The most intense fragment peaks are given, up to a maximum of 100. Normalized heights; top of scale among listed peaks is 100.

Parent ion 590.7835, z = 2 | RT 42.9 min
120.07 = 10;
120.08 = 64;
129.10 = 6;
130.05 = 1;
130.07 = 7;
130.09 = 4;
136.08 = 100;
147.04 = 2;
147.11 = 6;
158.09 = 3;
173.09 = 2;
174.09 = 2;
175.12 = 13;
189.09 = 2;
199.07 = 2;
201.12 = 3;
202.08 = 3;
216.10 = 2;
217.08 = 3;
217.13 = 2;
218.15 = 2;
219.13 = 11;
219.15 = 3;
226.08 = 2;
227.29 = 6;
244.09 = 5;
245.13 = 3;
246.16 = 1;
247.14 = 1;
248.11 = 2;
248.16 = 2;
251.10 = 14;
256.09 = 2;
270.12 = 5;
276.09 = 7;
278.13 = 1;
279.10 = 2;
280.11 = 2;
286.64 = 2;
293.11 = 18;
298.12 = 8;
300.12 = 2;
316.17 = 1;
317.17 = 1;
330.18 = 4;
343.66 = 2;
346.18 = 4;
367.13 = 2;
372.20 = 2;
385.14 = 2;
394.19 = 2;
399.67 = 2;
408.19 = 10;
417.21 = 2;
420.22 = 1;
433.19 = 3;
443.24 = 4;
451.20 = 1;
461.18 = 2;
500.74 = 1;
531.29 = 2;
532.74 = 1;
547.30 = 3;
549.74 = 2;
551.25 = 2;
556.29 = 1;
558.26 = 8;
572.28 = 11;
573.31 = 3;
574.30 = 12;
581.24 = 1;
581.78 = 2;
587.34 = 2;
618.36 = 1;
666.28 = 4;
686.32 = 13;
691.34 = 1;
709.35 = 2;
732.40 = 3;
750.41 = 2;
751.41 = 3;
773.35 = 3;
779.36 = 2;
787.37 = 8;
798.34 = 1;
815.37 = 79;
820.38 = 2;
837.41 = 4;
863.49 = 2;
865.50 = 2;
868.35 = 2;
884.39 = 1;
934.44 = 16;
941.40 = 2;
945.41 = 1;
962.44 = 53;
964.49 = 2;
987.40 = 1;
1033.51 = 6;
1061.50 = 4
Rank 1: RTNAENEFVT
How sure: near certain
Mods: none
Chemical formula: C49H77N15O19
Calculated monoisotopic mass: 1179.5520 Da
Error: +0.4 ppm
Intensity explained: 49%
Cleavages seen: 7 of 9
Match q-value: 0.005
Protein: Keratin, type II cytoskeletal 1 (KRT1, P04264)
Location: 277-286
Fragment annotation: y1+ = 120.07; y2+ = 219.13; b3+ = 372.20; b4+ = 443.24; b5+ = 572.28; b5++ = 286.64; b6+ = 686.32; b6++ = 343.66; b7+ = 815.37; b7++ = 408.19; b8+ = 962.44; b9+ = 1061.50; y2-H2O+ = 201.12; b5-NH3++ = 278.13; b7-NH3+ = 798.34; b7-NH3++ = 399.67; b8-NH3+ = 945.41; a7+ = 787.37; a8+ = 934.44; a9+ = 1033.51; prec-H2O++ = 581.78; int(TN) = 216.10; int(FV-CO) = 219.15; int(EN-H2O) = 226.08; int(EN) = 244.09; int(FV) = 247.14; immonium F = 120.08

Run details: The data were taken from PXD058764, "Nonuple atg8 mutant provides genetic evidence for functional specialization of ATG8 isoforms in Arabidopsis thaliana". The sample was taken from Arabidopsis thaliana. The sample: strain: Col-0; material: seedlings, 7-day-old; extract: streptavidin pull-down of biotinylated proteins, on-bead trypsin digest. Proteolysis was carried out with trypsin. Fragmentation was carried out by HCD, with Orbitrap Exploris 480 as the instrument.